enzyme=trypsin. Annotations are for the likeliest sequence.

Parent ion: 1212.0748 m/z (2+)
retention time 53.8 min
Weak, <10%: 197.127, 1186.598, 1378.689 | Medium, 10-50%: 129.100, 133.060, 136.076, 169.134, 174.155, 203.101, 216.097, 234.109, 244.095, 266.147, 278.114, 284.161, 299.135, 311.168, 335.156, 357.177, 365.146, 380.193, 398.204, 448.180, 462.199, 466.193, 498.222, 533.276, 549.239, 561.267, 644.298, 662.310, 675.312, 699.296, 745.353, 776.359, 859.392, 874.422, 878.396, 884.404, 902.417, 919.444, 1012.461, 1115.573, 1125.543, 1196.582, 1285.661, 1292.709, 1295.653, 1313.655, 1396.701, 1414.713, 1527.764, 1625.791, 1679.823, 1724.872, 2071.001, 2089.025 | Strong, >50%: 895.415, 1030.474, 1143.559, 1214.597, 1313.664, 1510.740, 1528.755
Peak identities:
133.06  y1+
136.08  imm Y
169.13  internal-PV-CO
197.13  internal-PV
203.10  internal-TT
216.10  a2+
234.11  y2+
244.10  b2+
278.11  internal-NY
284.16  internal-PVS
335.16  y3+
357.18  b3+
365.15  internal-SNY
398.20  internal-NPVS
466.19  internal-SNYT
498.22  y4+
561.27  internal-PVSNY
699.30  y6+
874.42  a7+
878.40  y8-NH3+
884.40  b7-H2O+
895.42  y8+
902.42  b7+
1012.46  b8-H2O+
1030.47  b8+
1125.54  b9-H2O+
1143.56  b9+
1186.60  a10+
1196.58  b10-H2O+
1214.60  b10+
1285.66  a11+
1295.65  b11-H2O+
1313.66  b11+
1396.70  b12-H2O+
1414.71  b12+
1510.74  b13-H2O+
1528.76  b13+
1724.87  b15+
2071.00  b18-H2O+
2089.03  b18+
Likeliest peptide: ENLFFNHQLAVTNPVSNYTTN
Assignment confidence: 0.90
Other possibilities: none found
Monoisotopic mass: 2422.1553 Da
Backbone bonds with an ion: 14 of 20
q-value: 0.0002
Order not shown by the fragments: E1-N2, F4-H7, P14-V15, S16-N17